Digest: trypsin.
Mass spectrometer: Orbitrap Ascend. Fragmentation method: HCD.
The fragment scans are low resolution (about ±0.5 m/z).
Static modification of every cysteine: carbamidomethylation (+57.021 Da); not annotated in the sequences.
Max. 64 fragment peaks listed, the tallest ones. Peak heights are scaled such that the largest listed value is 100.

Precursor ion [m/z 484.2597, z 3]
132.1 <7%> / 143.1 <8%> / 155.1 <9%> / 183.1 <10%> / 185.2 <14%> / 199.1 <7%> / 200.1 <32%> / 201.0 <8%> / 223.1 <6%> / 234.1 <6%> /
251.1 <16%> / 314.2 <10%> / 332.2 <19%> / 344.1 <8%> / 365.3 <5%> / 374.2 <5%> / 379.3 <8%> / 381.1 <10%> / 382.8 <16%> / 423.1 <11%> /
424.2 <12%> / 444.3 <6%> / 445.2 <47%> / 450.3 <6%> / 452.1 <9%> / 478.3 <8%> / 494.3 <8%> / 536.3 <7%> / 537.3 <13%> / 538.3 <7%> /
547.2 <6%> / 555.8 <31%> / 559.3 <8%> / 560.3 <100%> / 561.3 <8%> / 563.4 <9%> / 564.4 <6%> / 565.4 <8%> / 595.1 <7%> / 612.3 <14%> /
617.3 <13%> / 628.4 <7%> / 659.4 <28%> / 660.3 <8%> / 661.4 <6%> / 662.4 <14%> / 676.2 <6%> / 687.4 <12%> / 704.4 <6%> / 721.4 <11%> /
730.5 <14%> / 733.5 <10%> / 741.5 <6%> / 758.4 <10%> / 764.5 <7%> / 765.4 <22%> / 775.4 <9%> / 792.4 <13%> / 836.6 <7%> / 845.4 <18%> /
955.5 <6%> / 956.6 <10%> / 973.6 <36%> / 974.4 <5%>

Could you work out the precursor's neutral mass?
The m/z less the proton mass (1.00728), all multiplied by 3, is 1449.757 Da.

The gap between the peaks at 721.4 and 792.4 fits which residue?
Difference 71.0, in line with alanine (A) (residue mass 71.0).

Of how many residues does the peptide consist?
Peptide length = 12 residues.

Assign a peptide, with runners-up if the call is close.
NLLHQDAVDLFR(+10)
Match probability: 99%
Other contenders: none close

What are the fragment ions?
m/z 185.2: y1
m/z 200.1: a2
m/z 314.2: y2-H2O
m/z 332.2: y2
m/z 423.1: y7++
m/z 445.2: y3
m/z 450.3: a4
m/z 478.3: b4
m/z 555.8: y9++
m/z 560.3: y4
m/z 561.3: y4 iso1
m/z 612.3: y10++
m/z 659.4: y5
m/z 660.3: y5 iso1
m/z 704.4: b6-NH3
m/z 721.4: b6
m/z 730.5: y6
m/z 775.4: b7-NH3
m/z 792.4: b7
m/z 845.4: y7
m/z 955.5: y8-H2O
m/z 973.6: y8
m/z 974.4: y8 iso1

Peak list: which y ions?
y1, y2, y3, y4, y5, y6, y7, y8, y9 and y10.

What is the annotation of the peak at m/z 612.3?
m/z 612.3 is y10++: the last 10 residues (LHQDAVDLFR), charge 2+.